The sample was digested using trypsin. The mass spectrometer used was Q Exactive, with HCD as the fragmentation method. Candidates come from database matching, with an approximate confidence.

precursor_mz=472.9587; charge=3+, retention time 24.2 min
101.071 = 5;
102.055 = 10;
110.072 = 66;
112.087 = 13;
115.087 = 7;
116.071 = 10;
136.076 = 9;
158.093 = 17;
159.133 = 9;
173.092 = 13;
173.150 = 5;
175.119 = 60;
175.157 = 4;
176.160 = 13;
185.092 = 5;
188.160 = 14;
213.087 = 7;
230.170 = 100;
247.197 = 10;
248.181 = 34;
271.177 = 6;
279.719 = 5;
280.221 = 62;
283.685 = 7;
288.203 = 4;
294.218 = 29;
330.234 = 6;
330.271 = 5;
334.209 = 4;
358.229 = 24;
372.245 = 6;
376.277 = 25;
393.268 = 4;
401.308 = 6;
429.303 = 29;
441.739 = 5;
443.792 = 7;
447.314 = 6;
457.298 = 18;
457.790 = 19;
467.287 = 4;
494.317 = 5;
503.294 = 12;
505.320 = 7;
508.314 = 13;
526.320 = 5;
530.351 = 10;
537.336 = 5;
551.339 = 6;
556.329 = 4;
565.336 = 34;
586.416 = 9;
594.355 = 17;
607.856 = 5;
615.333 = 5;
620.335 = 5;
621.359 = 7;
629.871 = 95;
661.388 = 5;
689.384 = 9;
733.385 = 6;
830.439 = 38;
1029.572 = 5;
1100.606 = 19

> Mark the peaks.
102.055 is E immonium | 112.087 is R-NH3 immonium | 158.093 is y1-NH3 | 175.119 is y1 | 230.170 is tag ion | 271.177 is y2-NH3 | 288.203 is y2 | 294.218 is b1(2+) | 393.268 is b3(2+) | 457.790 is b4(2+) | 467.287 is parent-NH3(3+) | 503.294 is y4 | 508.314 is b5(2+) | 556.329 is b6-H2O(2+) | 565.336 is b6(2+) | 733.385 is y6 | 830.439 is y7

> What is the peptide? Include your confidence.
[TMT6plex]-K[TMT6plex]PTETNLR
Probability correct: 99%

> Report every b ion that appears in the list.
b1, b3, b4, b5 and b6.

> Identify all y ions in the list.
y1, y2, y4, y6 and y7.

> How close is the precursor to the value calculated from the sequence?
The computed m/z is 472.9573; the error is therefore +2.9 ppm.

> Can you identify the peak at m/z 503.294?
m/z 503.294, ion y4, the last 4 residues (TNLR), charge 1+.